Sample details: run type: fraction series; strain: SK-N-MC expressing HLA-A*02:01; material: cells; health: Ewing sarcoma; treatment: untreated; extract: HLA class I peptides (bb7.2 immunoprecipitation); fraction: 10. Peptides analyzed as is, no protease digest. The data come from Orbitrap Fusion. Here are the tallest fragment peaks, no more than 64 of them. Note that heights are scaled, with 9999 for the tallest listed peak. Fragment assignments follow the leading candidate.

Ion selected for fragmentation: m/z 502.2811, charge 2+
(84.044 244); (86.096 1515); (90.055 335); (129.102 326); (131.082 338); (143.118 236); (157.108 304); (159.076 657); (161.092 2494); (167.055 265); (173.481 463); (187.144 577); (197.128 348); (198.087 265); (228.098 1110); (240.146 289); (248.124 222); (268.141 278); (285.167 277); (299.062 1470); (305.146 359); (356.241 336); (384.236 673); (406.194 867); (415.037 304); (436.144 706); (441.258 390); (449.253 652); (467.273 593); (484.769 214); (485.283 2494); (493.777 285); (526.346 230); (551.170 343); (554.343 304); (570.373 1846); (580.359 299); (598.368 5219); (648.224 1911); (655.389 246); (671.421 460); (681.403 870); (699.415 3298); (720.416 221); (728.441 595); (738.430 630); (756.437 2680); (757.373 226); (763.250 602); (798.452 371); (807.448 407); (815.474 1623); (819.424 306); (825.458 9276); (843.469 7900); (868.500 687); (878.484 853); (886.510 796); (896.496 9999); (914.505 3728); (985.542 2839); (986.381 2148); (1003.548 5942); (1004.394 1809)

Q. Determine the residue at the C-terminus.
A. Alanine (A)

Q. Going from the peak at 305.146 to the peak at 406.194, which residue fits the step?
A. Here the gap is 101.048, a match for threonine (T) with its residue mass of 101.048.

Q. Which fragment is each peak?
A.
ion	m/z
b9-H2O	896.496
b8-H2O	825.458
b8	843.469
precursor	1003.548
b5	598.368
b9	914.505
b6	699.415
b7	756.437
y2	161.092
b4	485.283
a5	570.373
a8	815.474
L/I immonium	86.096
b6-H2O	681.403
y5	406.194
a9	886.510
b3	384.236
internal TG	159.076
b7-H2O	738.430
a7	728.441
b4-H2O	467.273
a6	671.421
y4	305.146
internal TG-CO	131.082
a3	356.241
y1	90.055
b5-H2O	580.359
b2-NH3	268.141
b2	285.167
Q-NH3 immonium	84.044
y3	248.124

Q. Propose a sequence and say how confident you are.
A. RQVTITGSAA
Estimated probability: 99%

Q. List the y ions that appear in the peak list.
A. y1, y2, y3, y4 and y5.

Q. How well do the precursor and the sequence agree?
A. With a calculated m/z of 502.2802, the error comes to +1.8 ppm.

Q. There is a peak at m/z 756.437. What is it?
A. The ion at m/z 756.437 is b7, corresponding to the first 7 residues (RQVTITG), charge 1+.

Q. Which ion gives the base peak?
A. That's b9-H2O at m/z 896.496, in other words the first 9 residues (RQVTITGSA), charge 1+ after loss of water.